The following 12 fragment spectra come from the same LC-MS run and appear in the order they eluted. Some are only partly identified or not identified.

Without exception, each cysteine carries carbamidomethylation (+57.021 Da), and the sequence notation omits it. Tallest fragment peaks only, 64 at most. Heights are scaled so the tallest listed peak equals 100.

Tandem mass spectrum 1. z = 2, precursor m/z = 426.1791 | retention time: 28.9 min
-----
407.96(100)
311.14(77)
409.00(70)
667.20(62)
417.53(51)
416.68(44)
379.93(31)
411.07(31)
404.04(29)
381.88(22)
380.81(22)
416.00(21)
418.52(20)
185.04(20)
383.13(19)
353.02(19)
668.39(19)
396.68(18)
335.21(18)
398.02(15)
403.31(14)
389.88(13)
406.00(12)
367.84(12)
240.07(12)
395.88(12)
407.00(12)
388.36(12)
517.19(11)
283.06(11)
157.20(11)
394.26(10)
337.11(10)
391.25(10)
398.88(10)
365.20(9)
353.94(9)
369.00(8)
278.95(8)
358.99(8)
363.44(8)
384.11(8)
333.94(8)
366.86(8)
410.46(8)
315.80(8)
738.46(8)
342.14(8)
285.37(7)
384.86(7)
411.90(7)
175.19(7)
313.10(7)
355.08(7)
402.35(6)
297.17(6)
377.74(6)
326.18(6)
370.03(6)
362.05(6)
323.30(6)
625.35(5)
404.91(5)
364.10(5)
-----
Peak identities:
| m/z | ion |
|---|---|
| 175.19 | y1 |
| 335.21 | y2 |
| 667.20 | y5 |
| 185.04 | b2 |
| 402.35 | b4 |
| 517.19 | b5 |
| 157.20 | a2 or y1-H2O |
| 417.53 | precursor-H2O 2+ |
| 668.39 | y5 isotope |
Hits: {"LAGCDCR": "50%"}

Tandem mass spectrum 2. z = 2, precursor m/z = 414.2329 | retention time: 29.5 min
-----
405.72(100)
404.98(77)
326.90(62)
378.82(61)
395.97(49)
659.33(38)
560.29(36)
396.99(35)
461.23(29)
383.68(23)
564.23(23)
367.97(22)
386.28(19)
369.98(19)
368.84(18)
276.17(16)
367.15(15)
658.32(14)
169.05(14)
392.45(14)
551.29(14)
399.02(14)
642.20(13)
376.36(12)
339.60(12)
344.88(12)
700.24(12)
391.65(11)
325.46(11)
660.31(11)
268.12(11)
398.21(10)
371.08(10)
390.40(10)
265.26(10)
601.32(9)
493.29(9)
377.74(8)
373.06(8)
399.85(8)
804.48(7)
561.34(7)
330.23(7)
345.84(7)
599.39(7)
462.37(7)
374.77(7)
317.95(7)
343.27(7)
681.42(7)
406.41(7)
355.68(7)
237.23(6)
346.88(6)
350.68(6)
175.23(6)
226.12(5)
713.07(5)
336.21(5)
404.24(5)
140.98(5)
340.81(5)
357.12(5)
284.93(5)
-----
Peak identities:
| m/z | ion |
|---|---|
| 461.23 | y4 |
| 560.29 | y5 |
| 659.33 | y6 |
| 330.23 | y6 2+ |
| 378.82 | y7 2+ |
| 169.05 | b2 |
| 268.12 | b3 |
| 367.15 | b4 |
| 681.42 | b7 |
| 140.98 | a2 |
| 404.98 | precursor-H2O 2+ |
| 462.37 | y4 isotope |
| 561.34 | y5 isotope |
| 660.31 | y6 isotope |
Hits: {"APVVAQDK": "90%"}
Modifications: none | Cleavages seen: 5 of 7 | Species: Myxococcus xanthus

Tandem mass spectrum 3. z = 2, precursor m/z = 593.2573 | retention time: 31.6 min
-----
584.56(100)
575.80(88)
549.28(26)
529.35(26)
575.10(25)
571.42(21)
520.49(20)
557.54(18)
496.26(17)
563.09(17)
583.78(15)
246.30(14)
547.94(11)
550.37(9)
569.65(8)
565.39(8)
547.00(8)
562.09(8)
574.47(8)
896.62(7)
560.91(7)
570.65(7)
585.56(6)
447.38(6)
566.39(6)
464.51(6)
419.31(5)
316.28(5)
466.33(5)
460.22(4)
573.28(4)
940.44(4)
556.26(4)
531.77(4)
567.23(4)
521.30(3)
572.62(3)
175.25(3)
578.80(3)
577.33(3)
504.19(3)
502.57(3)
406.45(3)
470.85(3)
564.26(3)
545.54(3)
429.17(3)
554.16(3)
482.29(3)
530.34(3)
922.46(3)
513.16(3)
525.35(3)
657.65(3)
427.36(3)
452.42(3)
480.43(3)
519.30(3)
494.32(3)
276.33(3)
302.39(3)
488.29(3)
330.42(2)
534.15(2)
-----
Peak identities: none
Hits: unassigned

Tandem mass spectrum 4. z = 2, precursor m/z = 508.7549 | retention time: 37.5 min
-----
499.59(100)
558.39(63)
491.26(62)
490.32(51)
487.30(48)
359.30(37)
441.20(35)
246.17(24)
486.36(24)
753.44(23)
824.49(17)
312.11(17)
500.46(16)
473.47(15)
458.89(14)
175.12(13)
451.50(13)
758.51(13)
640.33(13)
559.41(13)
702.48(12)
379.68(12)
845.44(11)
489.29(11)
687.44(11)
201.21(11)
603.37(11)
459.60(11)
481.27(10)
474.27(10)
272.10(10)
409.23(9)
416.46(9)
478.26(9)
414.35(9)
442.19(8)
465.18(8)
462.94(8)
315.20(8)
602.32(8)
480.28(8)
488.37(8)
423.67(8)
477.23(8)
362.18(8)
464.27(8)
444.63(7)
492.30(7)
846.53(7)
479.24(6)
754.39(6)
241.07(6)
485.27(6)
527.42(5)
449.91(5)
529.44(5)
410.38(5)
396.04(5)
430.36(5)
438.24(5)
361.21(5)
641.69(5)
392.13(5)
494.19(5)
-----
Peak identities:
| m/z | ion |
|---|---|
| 175.12 | y1 |
| 246.17 | y2 |
| 359.30 | y3 |
| 487.30 | y4 |
| 558.39 | y5 |
| 687.44 | y6 |
| 758.51 | y7 |
| 241.07 | b2-H2O |
| 312.11 | b3-H2O |
| 441.20 | b4-H2O |
| 640.33 | b6-H2O |
| 753.44 | b7-H2O |
| 824.49 | b8-H2O |
| 499.59 | precursor-H2O 2+ |
| 442.19 | b4-H2O isotope |
| 488.37 | y4 isotope |
| 559.41 | y5 isotope |
Hits: {"EEAEAQLAR": "99%"}
Modifications: none | Cleavages seen: 7 of 8 | Species: Myxococcus xanthus

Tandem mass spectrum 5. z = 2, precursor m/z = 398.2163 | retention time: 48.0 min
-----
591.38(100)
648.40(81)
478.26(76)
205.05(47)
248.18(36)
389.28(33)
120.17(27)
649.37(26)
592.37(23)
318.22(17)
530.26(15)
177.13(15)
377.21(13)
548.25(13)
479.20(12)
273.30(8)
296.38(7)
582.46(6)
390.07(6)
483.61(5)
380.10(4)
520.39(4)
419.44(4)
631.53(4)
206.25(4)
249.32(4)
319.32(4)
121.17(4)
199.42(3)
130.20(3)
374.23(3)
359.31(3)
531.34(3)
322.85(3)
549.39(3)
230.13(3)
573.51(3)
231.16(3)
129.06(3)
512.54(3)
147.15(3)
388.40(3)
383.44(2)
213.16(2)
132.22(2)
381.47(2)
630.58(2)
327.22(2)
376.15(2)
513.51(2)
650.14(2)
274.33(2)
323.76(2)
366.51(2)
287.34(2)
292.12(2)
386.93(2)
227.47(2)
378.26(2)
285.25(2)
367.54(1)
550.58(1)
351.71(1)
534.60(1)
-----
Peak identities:
| m/z | ion |
|---|---|
| 377.21 | y3 |
| 478.26 | y4 |
| 591.38 | y5 |
| 648.40 | y6 |
| 205.05 | b2 |
| 318.22 | b3 |
| 359.31 | y3-H2O |
| 177.13 | a2 |
| 389.28 | precursor-H2O 2+ |
| 378.26 | y3 isotope |
| 479.20 | y4 isotope |
| 592.37 | y5 isotope |
| 649.37 | y6 isotope |
Hits: {"FGITMAR": "65%"}

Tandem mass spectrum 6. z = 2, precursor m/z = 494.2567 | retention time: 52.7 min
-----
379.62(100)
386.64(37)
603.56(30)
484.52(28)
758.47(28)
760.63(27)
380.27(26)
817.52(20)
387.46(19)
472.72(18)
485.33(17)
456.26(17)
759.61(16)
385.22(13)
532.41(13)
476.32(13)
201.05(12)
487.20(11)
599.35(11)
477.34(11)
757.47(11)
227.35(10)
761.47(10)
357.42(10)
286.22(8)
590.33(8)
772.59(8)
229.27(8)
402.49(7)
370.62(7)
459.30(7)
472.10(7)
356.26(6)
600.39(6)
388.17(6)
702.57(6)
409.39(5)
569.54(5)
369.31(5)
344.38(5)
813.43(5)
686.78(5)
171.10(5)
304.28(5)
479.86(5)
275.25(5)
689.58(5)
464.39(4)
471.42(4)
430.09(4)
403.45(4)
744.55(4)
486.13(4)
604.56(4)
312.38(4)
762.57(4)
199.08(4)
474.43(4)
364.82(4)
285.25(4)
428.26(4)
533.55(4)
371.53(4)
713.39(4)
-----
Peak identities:
| m/z | ion |
|---|---|
| 304.28 | y2 |
| 532.41 | y4 |
| 603.56 | y5 |
| 702.57 | y6 |
| 817.52 | y7 |
| 171.10 | b2 |
| 385.22 | b4 |
| 456.26 | b5 |
| 813.43 | b8 |
| 533.55 | y4 isotope |
| 604.56 | y5 isotope |
Hits: {"GIDVAEVER": "95%"}
Modifications: none | Cleavages seen: 6 of 8 | Species: Myxococcus xanthus

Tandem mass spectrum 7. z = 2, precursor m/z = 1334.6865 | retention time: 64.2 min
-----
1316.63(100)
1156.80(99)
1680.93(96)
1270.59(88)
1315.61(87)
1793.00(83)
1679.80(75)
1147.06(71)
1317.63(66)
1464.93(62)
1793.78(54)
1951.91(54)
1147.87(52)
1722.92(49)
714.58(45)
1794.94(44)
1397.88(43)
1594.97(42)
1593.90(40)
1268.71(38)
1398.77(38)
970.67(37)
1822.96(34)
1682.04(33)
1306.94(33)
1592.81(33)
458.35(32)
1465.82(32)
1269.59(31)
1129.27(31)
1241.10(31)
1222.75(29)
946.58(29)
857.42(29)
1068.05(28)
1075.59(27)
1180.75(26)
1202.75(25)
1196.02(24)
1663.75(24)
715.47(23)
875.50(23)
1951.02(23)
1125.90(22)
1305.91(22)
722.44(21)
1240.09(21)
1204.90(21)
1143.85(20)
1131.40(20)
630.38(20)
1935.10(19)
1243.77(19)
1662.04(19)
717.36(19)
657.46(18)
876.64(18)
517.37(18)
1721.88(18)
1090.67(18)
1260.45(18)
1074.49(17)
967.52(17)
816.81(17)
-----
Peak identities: none
Hits: no confident match

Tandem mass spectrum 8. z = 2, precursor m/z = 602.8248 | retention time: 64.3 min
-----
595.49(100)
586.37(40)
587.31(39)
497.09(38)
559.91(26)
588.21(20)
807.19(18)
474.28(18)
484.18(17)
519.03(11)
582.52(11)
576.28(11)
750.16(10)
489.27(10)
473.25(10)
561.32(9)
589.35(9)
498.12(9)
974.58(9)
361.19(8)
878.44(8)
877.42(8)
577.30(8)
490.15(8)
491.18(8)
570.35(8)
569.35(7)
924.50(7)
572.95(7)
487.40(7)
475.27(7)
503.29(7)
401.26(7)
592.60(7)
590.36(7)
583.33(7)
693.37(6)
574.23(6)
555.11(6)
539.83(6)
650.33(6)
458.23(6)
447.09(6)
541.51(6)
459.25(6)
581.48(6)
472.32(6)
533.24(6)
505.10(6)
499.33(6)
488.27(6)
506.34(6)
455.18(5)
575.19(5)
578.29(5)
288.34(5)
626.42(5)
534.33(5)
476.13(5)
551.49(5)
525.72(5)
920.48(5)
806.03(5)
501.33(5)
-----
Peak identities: none
Hits: none found

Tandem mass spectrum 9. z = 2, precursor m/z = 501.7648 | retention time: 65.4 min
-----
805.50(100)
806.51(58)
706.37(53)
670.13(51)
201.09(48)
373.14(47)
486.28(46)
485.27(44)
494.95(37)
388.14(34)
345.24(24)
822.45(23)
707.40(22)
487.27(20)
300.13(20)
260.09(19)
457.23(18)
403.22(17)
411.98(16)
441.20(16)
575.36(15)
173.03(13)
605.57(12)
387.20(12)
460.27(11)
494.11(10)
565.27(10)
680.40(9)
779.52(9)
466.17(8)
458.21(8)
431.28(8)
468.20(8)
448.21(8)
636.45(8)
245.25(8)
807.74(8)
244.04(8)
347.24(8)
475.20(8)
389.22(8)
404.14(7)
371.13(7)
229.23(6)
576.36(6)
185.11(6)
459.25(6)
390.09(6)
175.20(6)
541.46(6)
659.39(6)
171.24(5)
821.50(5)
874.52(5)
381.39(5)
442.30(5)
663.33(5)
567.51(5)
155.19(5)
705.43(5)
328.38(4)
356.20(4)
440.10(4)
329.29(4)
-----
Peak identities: none
Hits: no confident match

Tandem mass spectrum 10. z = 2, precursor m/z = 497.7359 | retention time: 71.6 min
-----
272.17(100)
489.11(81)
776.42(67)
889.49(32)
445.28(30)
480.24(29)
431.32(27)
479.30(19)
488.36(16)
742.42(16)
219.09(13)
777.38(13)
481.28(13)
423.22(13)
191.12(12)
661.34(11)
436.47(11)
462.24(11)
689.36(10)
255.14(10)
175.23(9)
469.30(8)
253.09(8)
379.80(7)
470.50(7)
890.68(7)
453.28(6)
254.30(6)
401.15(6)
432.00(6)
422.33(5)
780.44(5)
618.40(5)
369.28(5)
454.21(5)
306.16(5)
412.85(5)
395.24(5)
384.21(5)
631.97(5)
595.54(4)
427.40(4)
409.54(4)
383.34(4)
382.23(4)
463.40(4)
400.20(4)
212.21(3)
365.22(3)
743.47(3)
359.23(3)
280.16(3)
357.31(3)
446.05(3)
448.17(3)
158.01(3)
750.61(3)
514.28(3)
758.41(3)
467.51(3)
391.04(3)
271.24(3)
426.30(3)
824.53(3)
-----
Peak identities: none
Hits: not identified

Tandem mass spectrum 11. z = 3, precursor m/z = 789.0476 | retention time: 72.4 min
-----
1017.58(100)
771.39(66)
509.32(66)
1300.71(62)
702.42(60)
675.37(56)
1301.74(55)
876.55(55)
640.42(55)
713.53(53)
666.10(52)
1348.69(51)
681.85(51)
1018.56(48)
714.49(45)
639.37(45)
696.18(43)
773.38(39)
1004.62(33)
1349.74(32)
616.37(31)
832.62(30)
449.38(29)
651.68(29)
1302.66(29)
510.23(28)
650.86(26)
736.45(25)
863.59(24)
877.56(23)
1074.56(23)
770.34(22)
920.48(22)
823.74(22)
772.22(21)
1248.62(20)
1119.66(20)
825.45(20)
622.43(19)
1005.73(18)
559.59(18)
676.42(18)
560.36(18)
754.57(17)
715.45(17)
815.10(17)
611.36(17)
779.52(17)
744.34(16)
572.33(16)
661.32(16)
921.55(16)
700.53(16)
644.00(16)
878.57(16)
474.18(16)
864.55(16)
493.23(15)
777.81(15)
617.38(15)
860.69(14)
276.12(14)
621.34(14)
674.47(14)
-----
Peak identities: none
Hits: unidentified

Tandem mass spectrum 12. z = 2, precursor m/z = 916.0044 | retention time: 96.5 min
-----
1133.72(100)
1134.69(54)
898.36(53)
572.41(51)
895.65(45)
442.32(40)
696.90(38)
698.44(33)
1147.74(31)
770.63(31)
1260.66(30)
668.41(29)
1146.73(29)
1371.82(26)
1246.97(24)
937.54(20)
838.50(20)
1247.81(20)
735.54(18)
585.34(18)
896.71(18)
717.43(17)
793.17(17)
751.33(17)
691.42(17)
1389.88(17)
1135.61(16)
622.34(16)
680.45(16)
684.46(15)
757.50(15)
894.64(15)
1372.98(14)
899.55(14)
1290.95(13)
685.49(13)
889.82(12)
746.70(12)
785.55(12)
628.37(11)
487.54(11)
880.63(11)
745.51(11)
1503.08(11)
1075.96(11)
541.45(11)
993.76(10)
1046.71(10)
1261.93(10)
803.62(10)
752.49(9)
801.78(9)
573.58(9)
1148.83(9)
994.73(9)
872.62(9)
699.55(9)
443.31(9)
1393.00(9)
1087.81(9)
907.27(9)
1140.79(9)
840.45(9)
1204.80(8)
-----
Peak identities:
| m/z | ion |
|---|---|
| 442.32 | y4 |
| 541.45 | y5 |
| 628.37 | y6 |
| 757.50 | y7 |
| 1389.88 | b13 |
| 572.41 | b5-H2O |
| 1371.82 | b13-H2O |
| 907.27 | precursor-H2O 2+ |
| 443.31 | y4 isotope |
| 573.58 | b5-H2O isotope |
| 1372.98 | b13-H2O isotope |
Hits: {"ELLAYATQALESVPGLR": "40%"}

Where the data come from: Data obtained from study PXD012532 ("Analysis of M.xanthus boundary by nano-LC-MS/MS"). The biological source of the sample is Myxococcus xanthus DK 1622. Recorded for this sample: strain: DK1622; material: colony cells from interaction zone; medium: CTT agar (1.5%); pairing: wild type with wild type (non-boundary); genotype: wild type. Protein cleavage by trypsin. The measurements used LTQ Orbitrap Velos as the mass spectrometer and CID for fragmentation. MS2 resolution: low (0.5 m/z tolerance).